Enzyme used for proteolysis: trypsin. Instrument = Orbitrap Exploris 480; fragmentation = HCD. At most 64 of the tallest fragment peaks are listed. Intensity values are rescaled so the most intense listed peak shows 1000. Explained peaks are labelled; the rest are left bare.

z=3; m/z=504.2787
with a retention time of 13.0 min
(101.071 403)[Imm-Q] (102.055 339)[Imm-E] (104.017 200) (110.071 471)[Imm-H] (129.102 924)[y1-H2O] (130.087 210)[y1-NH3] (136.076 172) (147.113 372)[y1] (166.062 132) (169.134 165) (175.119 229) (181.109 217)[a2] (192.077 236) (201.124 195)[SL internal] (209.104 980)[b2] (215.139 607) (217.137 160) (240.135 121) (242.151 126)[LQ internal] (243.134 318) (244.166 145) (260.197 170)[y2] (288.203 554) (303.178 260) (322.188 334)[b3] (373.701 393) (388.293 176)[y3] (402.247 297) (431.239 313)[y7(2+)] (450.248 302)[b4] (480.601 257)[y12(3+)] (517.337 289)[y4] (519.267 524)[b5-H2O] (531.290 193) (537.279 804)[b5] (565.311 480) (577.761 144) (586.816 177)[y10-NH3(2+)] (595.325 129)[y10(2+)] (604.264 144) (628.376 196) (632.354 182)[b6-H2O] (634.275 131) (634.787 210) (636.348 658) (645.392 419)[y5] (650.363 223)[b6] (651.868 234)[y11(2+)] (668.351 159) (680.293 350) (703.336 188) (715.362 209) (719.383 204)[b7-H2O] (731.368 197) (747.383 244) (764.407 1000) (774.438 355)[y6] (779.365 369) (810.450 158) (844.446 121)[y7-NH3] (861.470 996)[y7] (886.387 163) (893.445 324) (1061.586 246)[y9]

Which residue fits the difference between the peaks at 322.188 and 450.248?
Observed difference: 128.060. Matching residue: glutamine (Q). Residue mass: 128.059.

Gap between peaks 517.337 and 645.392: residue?
gap=128.055; residue=glutamine (Q); residue mass=128.059

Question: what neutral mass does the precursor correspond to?
1509.814 Da, calculated as (m/z − 1.00728) × 3.

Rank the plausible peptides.
AHLQSLSEQEKIK, 99%
Likely co-fragmented peptide: LEQAYVQR, 2+, precursor 503.77. Ions: y1 at 175.119, b2 at 243.134, y2 at 303.178, y3 at 402.247, y4 at 565.311, y5 at 636.348, y6 at 764.407, y7 at 893.445